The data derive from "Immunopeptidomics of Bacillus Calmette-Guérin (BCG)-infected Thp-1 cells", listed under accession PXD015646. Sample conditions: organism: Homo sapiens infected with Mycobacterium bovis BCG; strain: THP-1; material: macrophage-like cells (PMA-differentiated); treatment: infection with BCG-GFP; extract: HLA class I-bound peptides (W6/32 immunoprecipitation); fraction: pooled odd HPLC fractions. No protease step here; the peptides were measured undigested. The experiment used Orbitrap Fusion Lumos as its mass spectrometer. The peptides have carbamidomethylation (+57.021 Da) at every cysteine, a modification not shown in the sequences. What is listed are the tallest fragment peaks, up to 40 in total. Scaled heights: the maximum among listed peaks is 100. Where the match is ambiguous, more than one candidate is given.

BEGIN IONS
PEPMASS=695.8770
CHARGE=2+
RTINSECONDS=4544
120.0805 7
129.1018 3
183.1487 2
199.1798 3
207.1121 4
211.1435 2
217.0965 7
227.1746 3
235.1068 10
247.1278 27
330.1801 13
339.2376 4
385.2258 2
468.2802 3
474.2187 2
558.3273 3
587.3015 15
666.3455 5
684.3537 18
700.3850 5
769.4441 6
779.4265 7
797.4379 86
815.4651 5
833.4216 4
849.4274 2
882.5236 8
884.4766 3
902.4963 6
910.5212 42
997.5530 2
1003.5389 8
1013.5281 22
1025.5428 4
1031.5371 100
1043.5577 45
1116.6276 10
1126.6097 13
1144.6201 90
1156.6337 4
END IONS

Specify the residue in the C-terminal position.
Residue: aspartate (D).

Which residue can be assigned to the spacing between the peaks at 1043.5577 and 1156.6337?
The residue mass of leucine or isoleucine (L/I) is 113.0841, which matches the gap of 113.0760.

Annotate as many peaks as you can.
immonium F = 120.0805, internal-LP-CO = 183.1487, internal-II-CO = 199.1798, a2 = 207.1121, internal-LP = 211.1435, b2-H2O = 217.0965, internal-II = 227.1746, b2 = 235.1068, y2 = 247.1278, b3-H2O = 330.1801, internal-PIK = 339.2376, internal-PIKE = 468.2802, internal-KESE = 474.2187, b5 = 558.3273, internal-PIKESE = 684.3537, b7 = 815.4651, y7 = 833.4216, b8-H2O = 884.4766, b8 = 902.4963, a9 = 1003.5389, b9-H2O = 1013.5281, y9-H2O = 1025.5428, b9 = 1031.5371, y9 = 1043.5577, a10 = 1116.6276, b10-H2O = 1126.6097, b10 = 1144.6201, y10 = 1156.6337

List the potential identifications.
FSLPIKESEIID
Est. probability: 0.99
Runners-up: none close